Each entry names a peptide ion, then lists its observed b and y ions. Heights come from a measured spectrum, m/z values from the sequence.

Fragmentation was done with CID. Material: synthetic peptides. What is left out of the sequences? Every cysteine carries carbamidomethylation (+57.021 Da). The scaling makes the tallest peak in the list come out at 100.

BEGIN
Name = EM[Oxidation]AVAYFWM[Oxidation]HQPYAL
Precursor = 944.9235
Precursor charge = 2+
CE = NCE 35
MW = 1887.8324
348.122  4% [b3+]
447.191  5% [b4+]
463.255  17% [y4+]
518.228  7% [b5+]
591.314  2% [y5+]
604.781  2% [y9++]
649.770  1% [b10++]
681.291  9% [b6+]
686.313  1% [y10++]
713.800  8% [b11++]
721.832  3% [y11++]
728.373  18% [y6+]
762.326  16% [b12++]
771.366  3% [y12++]
806.884  5% [y13++]
828.360  13% [b7+]
843.858  63% [b13++]
875.408  17% [y7+]
879.376  100% [b14++]
880.402  32% [y14++]
1014.439  7% [b8+]
1061.487  33% [y8+]
1161.474  7% [b9+]
1208.556  37% [y9+]
1298.533  4% [b10+]
1371.619  28% [y10+]
1426.592  19% [b11+]
1442.656  26% [y11+]
1541.725  4% [y12+]
1612.762  3% [y13+]
END

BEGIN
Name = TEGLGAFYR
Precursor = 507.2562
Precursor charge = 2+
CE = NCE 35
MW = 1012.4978
175.119  2% [y1+]
231.098  31% [b2+]
288.119  19% [b3+]
338.182  5% [y2+]
392.211  1% [y7++]
401.203  23% [b4+]
456.732  2% [y8++]
458.225  2% [b5+]
485.251  18% [y3+]
529.262  3% [b6+]
556.288  11% [y4+]
613.309  83% [y5+]
676.330  2% [b7+]
726.393  8% [y6+]
783.415  100% [y7+]
839.393  2% [b8+]
END

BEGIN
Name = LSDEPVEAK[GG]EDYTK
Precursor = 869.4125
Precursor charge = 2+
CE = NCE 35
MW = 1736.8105
248.160  1% [y2+]
316.150  4% [b3+]
411.224  11% [y3+]
445.193  11% [b4+]
526.251  13% [y4+]
542.246  2% [b5+]
549.259  1% [y8++]
598.793  1% [y9++]
641.314  8% [b6+]
647.320  67% [y10++]
655.293  21% [y5+]
711.841  10% [y11++]
769.354  17% [y12++]
770.357  13% [b7+]
796.360  1% [b13++]
812.870  21% [y13++]
841.394  13% [b8+]
897.431  31% [y6+]
968.468  45% [y7+]
1083.532  11% [b9+]
1097.511  42% [y8+]
1196.579  9% [y9+]
1212.574  7% [b10+]
1293.632  100% [y10+]
1327.601  9% [b11+]
1422.675  3% [y11+]
1490.665  6% [b12+]
1537.702  2% [y12+]
1591.712  4% [b13+]
END

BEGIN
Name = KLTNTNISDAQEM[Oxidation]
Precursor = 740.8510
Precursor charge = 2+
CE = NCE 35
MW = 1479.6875
295.096  18% [y2+]
336.687  14% [b6++]
423.154  11% [y3+]
494.192  14% [y4+]
529.777  7% [b10++]
558.325  18% [b5+]
593.807  7% [b11++]
609.218  29% [y5+]
658.328  89% [b12++]
672.367  21% [b6+]
696.250  100% [y6+]
785.452  96% [b7+]
809.335  18% [y7+]
872.484  21% [b8+]
923.378  7% [y8+]
987.511  29% [b9+]
1024.425  11% [y9+]
1058.548  32% [b10+]
1138.468  4% [y10+]
1186.606  61% [b11+]
1239.516  4% [y11+]
1315.649  36% [b12+]
END

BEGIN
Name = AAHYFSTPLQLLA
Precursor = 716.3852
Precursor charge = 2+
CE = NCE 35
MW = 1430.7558
316.223  2% [y3+]
339.156  3% [b6++]
444.282  2% [y4+]
558.777  12% [b10++]
590.272  4% [b5+]
615.319  63% [b11++]
645.348  2% [y11++]
654.419  48% [y6+]
671.861  100% [b12++]
677.304  2% [b6+]
755.466  2% [y7+]
778.352  9% [b7+]
842.498  2% [y8+]
988.489  3% [b9+]
989.567  2% [y9+]
1116.547  10% [b10+]
1229.631  11% [b11+]
END

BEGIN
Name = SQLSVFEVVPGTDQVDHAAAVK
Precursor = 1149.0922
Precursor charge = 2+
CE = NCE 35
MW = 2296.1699
596.352  4% [y6+]
654.831  1% [y13++]
711.378  2% [y7+]
791.393  1% [b7+]
890.462  7% [b8+]
891.955  2% [y17++]
938.505  3% [y9+]
989.530  10% [b9+]
990.987  2% [b19++]
1026.505  2% [b20++]
1041.547  7% [y20++]
1053.532  3% [y10+]
1076.039  6% [b21++]
1086.583  2% [b10+]
1105.576  2% [y21++]
1211.601  5% [y12+]
1308.654  100% [y13+]
1407.723  23% [y14+]
1506.791  7% [y15+]
1635.834  4% [y16+]
1782.902  4% [y17+]
1909.929  1% [b18+]
1980.966  1% [b19+]
END

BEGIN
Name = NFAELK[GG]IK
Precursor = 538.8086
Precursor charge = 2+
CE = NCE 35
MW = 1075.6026
260.197  9% [y2+]
262.119  35% [b2+]
333.156  21% [b3+]
408.253  2% [y6++]
462.198  13% [b4+]
481.787  30% [y7++]
502.335  21% [y3+]
575.282  8% [b5+]
615.419  29% [y4+]
744.461  37% [y5+]
815.499  100% [y6+]
817.420  7% [b6+]
930.504  11% [b7+]
END

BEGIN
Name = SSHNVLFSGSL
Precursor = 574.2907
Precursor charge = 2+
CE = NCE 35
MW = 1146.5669
219.134  13% [y2+]
276.155  9% [y3+]
363.187  36% [y4+]
426.173  4% [b4+]
465.227  6% [b9++]
487.259  3% [y9++]
508.743  54% [b10++]
510.256  74% [y5+]
525.242  38% [b5+]
530.775  3% [y10++]
623.340  29% [y6+]
638.326  75% [b6+]
722.408  3% [y7+]
785.394  100% [b7+]
872.426  30% [b8+]
929.448  17% [b9+]
1016.480  9% [b10+]
END

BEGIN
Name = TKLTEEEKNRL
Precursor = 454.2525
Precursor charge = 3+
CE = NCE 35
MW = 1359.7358
230.150  4% [b2+]
330.195  5% [y5++]
343.234  2% [b3+]
394.717  3% [y6++]
402.246  3% [y3+]
459.238  1% [y7++]
509.762  20% [y8++]
530.341  3% [y4+]
566.304  100% [y9++]
573.324  1% [b5+]
615.328  2% [b10++]
630.351  8% [y10++]
702.367  2% [b6+]
END

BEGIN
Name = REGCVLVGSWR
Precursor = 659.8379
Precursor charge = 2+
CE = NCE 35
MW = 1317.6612
286.151  9% [b2+]
301.639  25% [b5++]
302.664  3% [y5++]
343.172  5% [b3+]
358.181  2% [b6++]
359.206  1% [y6++]
361.198  13% [y2+]
407.716  2% [b7++]
436.226  2% [b8++]
448.230  7% [y3+]
479.742  3% [b9++]
503.203  14% [b4+]
505.252  28% [y4+]
517.266  4% [y9++]
572.782  3% [b10++]
581.787  3% [y10++]
602.271  37% [b5+]
604.320  23% [y5+]
715.356  47% [b6+]
717.404  28% [y6+]
814.424  100% [b7+]
816.473  18% [y7+]
871.445  31% [b8+]
958.477  56% [b9+]
976.503  8% [y8+]
1033.525  56% [y9+]
1144.557  62% [b10+]
1162.567  59% [y10+]
END

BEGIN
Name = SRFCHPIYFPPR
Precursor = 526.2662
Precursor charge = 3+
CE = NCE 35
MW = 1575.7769
175.119  3% [y1+]
244.140  1% [b2+]
272.172  2% [y2+]
340.182  1% [y5++]
344.653  7% [b5++]
369.224  16% [y3+]
391.209  1% [b3+]
393.179  13% [b6++]
396.724  1% [y6++]
445.250  36% [y7++]
449.721  44% [b7++]
513.780  8% [y8++]
516.293  41% [y4+]
531.253  4% [b8++]
551.240  5% [b4+]
604.787  10% [b9++]
653.313  2% [b10++]
667.329  4% [y10++]
679.356  100% [y5+]
688.298  89% [b5+]
701.840  1% [b11++]
745.380  3% [y11++]
792.440  8% [y6+]
889.493  7% [y7+]
END

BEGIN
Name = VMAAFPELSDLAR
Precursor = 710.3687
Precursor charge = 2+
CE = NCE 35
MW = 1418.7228
231.116  2% [b2+]
302.153  4% [b3+]
373.190  5% [b4+]
450.743  3% [y8++]
474.267  3% [y4+]
520.259  27% [b5+]
524.277  5% [y9++]
561.299  4% [y5+]
595.314  6% [y11++]
617.312  2% [b6+]
660.834  2% [y12++]
674.383  2% [y6+]
803.426  2% [y7+]
859.438  3% [b8+]
900.479  100% [y8+]
946.470  1% [b9+]
1047.547  21% [y9+]
1118.584  7% [y10+]
1189.621  10% [y11+]
END

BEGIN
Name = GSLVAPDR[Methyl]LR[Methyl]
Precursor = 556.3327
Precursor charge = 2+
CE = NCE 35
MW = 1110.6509
189.135  24% [y1+]
258.145  24% [b3+]
302.219  72% [y2+]
342.711  17% [y5++]
357.213  18% [b4+]
378.230  23% [y6++]
428.250  53% [b5+]
472.335  100% [y3+]
484.306  14% [y8++]
525.303  4% [b6+]
527.822  32% [y9++]
587.362  1% [y4+]
640.330  7% [b7+]
684.415  31% [y5+]
755.452  19% [y6+]
810.447  8% [b8+]
854.521  4% [y7+]
923.531  33% [b9+]
END